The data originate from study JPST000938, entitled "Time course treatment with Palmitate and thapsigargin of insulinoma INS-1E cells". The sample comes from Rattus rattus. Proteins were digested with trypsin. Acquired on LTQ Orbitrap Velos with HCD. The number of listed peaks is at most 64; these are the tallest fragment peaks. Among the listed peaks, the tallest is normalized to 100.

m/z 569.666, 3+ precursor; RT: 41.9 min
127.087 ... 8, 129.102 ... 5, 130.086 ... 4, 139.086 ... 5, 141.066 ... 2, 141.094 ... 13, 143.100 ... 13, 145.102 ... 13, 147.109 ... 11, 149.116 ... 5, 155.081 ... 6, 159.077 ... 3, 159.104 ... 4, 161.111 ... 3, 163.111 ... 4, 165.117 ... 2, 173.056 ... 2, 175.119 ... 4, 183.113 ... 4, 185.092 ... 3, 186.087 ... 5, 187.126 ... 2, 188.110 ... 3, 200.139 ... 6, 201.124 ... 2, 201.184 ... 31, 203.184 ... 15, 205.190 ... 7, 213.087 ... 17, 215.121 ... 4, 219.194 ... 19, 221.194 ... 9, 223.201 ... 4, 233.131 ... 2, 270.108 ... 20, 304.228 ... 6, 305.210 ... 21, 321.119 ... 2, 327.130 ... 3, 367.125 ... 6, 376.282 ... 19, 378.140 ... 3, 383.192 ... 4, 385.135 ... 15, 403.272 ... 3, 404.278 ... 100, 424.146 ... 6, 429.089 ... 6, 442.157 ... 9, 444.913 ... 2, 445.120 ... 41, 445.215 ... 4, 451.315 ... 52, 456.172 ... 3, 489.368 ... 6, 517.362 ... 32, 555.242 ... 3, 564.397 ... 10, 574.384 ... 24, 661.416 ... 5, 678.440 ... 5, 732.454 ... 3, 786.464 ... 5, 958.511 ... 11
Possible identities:
* (+304.21)-VLGPDGDANLK(+304.21) | confident, 99%
Elemental formula: C61[13C]14H127N19[15N]2O23
Calculated mass: 1705.9824 Da
Matched intensity: 57%
Peaks accounted for:
127.087 ... 8 [int GP-CO], 129.102 ... 5 [?], 130.086 ... 4 [?], 139.086 ... 5 [?], 141.066 ... 2 [?], 141.094 ... 13 [?], 143.100 ... 13 [?], 145.102 ... 13 [?], 147.109 ... 11 [?], 149.116 ... 5 [?], 155.081 ... 6 [int GP], 159.077 ... 3 [?], 159.104 ... 4 [?], 161.111 ... 3 [?], 163.111 ... 4 [?], 165.117 ... 2 [?], 173.056 ... 2 [int DG], 175.119 ... 4 [?], 183.113 ... 4 [?], 185.092 ... 3 [int PD-CO], 186.087 ... 5 [int AN], 187.126 ... 2 [?], 188.110 ... 3 [?], 200.139 ... 6 [?], 201.124 ... 2 [?], 201.184 ... 31 [?], 203.184 ... 15 [?], 205.190 ... 7 [?], 213.087 ... 17 [int PD], 215.121 ... 4 [?], 219.194 ... 19 [?], 221.194 ... 9 [?], 223.201 ... 4 [?], 233.131 ... 2 [?], 270.108 ... 20 [int GPD], 304.228 ... 6 [?], 305.210 ... 21 [whole tag], 321.119 ... 2 [?], 327.130 ... 3 [int GPDG], 367.125 ... 6 [?], 376.282 ... 19 [a1], 378.140 ... 3 [?], 383.192 ... 4 [int LGPD], 385.135 ... 15 [int PDGD], 403.272 ... 3 [?], 404.278 ... 100 [b1], 424.146 ... 6 [?], 429.089 ... 6 [?], 442.157 ... 9 [?], 444.913 ... 2 [?], 445.120 ... 41 [?], 445.215 ... 4 [?], 451.315 ... 52 [y1], 456.172 ... 3 [int PDGDA], 489.368 ... 6 [a2], 517.362 ... 32 [b2], 555.242 ... 3 [?], 564.397 ... 10 [y2], 574.384 ... 24 [b3], 661.416 ... 5 [y3-NH3], 678.440 ... 5 [y3], 732.454 ... 3 [y4-NH3], 786.464 ... 5 [b5], 958.511 ... 11 [b7]